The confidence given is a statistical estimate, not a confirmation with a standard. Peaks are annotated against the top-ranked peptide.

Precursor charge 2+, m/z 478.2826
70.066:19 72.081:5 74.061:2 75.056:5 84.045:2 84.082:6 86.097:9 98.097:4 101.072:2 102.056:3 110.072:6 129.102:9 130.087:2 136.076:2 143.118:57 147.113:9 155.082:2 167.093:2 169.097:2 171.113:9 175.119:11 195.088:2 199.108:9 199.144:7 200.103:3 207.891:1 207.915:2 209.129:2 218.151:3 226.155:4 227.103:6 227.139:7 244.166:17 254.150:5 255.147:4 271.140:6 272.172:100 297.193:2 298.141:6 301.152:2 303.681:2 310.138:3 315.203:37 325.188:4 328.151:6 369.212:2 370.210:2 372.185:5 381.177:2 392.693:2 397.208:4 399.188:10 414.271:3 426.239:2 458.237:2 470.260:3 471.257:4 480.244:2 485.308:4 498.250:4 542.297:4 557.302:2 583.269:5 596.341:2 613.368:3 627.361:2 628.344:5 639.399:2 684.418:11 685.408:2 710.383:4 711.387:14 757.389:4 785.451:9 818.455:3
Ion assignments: 147.113 y1 +K; 218.151 y2 +A; 315.203 y3 +P; 414.271 y4 +V; 485.308 y5 +A; 613.368 y6 +Q; 785.451 y8 +TA; 171.113 b1 +[+57.0215]-I; 471.257 b4 +TAQ; 542.297 b5 +A; 129.102 y1-H2O; 130.087 y1-NH3; 297.193 y3-H2O; 596.341 y6-NH3; 254.150 b2-H2O; 325.188 b3-H2O; 143.118 a1; 244.166 a2; 169.097 int. PA; 200.103 int. AQ; 271.140 int. AQA; 301.152 int. TAQ; 370.210 int. AQAV; 372.185 int. TAQA; 70.066 immonium P; 72.081 immonium V; 74.061 immonium T; 84.045 immonium Q-NH3; 84.082 immonium K-NH3; 86.097 immonium L/I; 101.072 immonium Q
Interpretation: [+57.0215]-ITAQAVPAK (prob. 0.90)
PTMs: carbamidomethylation on the N-terminus
Elemental formula: C42H74N12O13
Precursor mass error: +0.9 ppm
Intensity explained: 46%
Bond coverage: 7 of 8
Measured neutral mass: 954.551 Da
Residues the ladder does not order: T2-A3

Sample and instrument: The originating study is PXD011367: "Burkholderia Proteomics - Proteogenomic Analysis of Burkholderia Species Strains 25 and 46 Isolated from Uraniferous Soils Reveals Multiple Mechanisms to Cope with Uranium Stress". Biological source: Burkholderia sp. H5.7(2011). Experimental condition: strain: SRS-46; genome: SAMN08567954; material: cells; treatment: untreated (no uranium); dose: 0 µM uranium; time: 1 day; medium: 4 M medium with 0.04% yeast extract. Peptides were produced with trypsin as the protease. Source instrument: Q Exactive.